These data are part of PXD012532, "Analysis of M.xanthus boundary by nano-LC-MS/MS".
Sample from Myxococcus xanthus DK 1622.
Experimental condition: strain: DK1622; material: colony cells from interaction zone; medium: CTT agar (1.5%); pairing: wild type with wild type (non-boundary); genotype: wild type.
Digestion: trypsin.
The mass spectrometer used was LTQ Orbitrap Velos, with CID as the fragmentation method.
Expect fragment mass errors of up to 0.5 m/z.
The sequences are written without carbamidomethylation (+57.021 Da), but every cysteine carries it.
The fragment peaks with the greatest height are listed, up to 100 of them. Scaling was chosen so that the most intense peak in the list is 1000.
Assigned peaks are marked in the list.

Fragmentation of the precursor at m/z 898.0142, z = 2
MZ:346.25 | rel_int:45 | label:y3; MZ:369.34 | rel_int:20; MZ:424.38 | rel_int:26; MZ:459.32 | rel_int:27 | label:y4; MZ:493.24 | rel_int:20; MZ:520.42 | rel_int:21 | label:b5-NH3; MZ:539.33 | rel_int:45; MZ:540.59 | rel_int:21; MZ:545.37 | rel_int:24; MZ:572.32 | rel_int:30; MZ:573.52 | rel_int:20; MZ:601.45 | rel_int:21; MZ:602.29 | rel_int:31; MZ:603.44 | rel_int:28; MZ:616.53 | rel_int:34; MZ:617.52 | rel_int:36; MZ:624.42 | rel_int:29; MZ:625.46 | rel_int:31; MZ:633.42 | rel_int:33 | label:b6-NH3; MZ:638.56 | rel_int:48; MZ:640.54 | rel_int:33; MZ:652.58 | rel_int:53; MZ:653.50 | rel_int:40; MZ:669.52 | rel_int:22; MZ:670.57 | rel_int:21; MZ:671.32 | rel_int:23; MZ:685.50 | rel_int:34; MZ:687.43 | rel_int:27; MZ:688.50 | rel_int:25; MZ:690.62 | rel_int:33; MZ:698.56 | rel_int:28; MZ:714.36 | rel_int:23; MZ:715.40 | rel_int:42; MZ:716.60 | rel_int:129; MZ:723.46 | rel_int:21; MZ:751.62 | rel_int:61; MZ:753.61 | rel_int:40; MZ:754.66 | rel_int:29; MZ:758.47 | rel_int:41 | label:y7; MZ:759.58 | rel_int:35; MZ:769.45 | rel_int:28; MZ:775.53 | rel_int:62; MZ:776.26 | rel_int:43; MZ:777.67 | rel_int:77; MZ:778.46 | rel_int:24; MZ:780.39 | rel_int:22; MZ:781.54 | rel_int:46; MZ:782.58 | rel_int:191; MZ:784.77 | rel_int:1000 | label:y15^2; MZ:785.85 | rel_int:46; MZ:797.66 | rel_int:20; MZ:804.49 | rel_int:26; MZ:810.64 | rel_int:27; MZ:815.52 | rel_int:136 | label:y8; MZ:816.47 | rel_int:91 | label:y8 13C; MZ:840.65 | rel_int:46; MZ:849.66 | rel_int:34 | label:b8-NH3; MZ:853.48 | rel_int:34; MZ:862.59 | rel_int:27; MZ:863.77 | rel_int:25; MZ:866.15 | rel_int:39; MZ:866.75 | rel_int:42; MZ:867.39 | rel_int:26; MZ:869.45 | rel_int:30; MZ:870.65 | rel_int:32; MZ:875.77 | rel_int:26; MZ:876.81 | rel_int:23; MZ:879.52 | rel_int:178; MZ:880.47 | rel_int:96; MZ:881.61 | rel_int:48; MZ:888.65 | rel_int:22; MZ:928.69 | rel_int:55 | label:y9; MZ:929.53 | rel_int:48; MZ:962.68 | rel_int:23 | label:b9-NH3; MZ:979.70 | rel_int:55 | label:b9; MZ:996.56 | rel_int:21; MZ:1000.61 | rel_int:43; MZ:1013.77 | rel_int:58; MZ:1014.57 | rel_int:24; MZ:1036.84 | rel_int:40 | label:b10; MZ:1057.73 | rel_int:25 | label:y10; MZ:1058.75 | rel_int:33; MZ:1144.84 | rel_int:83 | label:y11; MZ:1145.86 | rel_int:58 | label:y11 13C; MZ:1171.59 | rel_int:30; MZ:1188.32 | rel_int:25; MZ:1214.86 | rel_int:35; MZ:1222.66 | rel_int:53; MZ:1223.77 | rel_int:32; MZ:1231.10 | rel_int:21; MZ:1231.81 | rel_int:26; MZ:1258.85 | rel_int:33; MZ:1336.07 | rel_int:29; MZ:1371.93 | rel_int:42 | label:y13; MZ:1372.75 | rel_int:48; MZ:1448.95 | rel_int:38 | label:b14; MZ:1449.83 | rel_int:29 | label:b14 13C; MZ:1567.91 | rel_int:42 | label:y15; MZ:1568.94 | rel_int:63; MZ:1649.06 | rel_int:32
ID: IIPVNLSELGGELIAQK at M+1 (confidence 0.65); IIPVN(+0.98)LSELGGELIAQK (confidence 0.10)